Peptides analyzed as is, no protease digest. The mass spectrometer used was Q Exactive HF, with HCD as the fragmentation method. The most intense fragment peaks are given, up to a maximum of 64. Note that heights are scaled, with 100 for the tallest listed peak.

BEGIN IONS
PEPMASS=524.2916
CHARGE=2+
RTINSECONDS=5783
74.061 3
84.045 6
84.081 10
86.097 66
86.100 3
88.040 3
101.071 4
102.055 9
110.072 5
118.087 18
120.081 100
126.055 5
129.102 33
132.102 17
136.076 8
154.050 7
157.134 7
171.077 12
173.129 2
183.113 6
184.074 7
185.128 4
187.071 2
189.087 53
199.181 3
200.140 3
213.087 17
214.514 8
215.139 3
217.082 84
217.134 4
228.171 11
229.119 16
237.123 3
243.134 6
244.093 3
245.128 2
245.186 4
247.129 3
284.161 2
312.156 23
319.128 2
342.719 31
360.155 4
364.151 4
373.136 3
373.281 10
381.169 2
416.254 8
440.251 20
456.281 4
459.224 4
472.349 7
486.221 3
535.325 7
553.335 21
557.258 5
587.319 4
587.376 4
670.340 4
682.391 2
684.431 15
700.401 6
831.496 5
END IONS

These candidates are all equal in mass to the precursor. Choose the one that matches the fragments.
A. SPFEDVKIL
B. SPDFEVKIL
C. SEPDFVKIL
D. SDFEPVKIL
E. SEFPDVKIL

E

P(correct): 0.99
Assignments: immonium E-H2O 84.045; immonium K-NH3 84.081; immonium L/I 86.097; immonium D 88.040; immonium E 102.055; immonium F 120.081; y1 132.102; a2 189.087; PD internal 213.087; b2 217.082; FP-CO internal 217.134; VK internal 228.171; FP internal 245.128; y2 245.186; PDV internal 312.156; y6(2+) 342.719; FPD internal 360.155; b3 364.151; y3 373.281; y7(2+) 416.254; PDVK internal 440.251; DVKI internal 456.281; FPDV internal 459.224; y4 472.349; PDVKI internal 553.335; y5 587.376; y6 684.431; y7 831.496